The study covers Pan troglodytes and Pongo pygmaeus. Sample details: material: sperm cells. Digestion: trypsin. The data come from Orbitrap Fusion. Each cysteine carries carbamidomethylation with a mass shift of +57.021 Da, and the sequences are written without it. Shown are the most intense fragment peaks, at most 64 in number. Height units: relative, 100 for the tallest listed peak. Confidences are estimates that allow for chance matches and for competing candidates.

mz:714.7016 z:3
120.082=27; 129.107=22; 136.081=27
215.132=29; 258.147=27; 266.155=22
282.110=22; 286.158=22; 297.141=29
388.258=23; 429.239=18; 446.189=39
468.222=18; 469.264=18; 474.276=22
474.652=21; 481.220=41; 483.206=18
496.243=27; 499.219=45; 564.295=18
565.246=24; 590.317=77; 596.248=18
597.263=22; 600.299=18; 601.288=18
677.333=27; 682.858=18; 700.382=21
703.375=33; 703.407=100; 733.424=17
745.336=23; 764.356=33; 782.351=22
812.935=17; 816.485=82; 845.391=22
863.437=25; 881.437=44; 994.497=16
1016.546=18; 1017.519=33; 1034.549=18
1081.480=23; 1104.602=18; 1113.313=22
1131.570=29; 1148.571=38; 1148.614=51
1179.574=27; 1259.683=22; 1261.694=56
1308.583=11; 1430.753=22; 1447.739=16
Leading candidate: QAPSDPVSVLNW[Dioxidation]LLSDLQK
Chance of being right: 40%
Measured neutral mass: 2141.083 Da
Assigned peaks:
* 258.147 = y2-NH3
* 388.258 = y3
* 429.239 = int LLSD
* 496.243 = int PSDPV
* 499.219 = b5
* 590.317 = y5
* 677.333 = b7-H2O
* 703.407 = y6
* 764.356 = b8-H2O
* 816.485 = y7
* 863.437 = b9-H2O
* 881.437 = b9
* 1016.546 = y8-H2O
* 1017.519 = y8-NH3
* 1034.549 = y8
* 1131.570 = y9-NH3
* 1148.614 = y9
* 1261.694 = y10
* 1430.753 = y12-NH3